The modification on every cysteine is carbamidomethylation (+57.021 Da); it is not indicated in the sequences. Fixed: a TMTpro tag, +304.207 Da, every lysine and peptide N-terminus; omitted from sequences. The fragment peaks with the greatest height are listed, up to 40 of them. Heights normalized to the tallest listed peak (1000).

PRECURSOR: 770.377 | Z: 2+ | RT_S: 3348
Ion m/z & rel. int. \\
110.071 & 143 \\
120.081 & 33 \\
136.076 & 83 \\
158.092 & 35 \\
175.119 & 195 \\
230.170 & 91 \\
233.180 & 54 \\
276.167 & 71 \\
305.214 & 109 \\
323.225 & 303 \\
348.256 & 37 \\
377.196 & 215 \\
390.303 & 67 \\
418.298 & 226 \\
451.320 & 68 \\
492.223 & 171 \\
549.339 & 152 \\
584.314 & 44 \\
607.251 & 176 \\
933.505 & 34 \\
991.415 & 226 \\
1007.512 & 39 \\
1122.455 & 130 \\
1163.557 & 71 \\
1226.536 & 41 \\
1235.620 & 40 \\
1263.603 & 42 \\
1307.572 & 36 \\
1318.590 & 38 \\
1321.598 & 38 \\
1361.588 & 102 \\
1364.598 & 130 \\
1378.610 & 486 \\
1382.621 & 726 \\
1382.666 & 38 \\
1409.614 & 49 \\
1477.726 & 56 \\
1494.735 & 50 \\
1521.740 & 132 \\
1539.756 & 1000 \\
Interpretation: LMPTADDDMAR
Estimated probability: 0.99
Formula: C57[13C]7H107N15[15N]2O22S2; Matched intensity: 49%; Organism: Rattus norvegicus; Precursor neutral mass: 1538.739 Da; Residues the ladder does not order: P3-D6, M9-A10
Identified fragments:
175.119 y1
377.196 y3
492.223 y4
607.251 y5
991.415 y9
1122.455 y10
418.298 b1
549.339 b2
933.505 b6
1163.557 b8
158.092 y1-NH3
390.303 a1
1539.756 p
305.214 intact tag

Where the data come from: The biological material was derived from Rattus norvegicus. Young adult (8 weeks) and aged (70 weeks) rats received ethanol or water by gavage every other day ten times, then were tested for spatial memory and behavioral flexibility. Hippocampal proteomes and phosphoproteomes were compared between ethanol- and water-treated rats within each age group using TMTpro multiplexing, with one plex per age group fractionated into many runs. Sample details: material: hippocampus; time: aged (70 weeks old at start); tmt mix: ethanol gavage and water gavage rats; fraction: 20. The enzyme used for digestion was trypsin. Measurements were performed with Q Exactive HF as the instrument.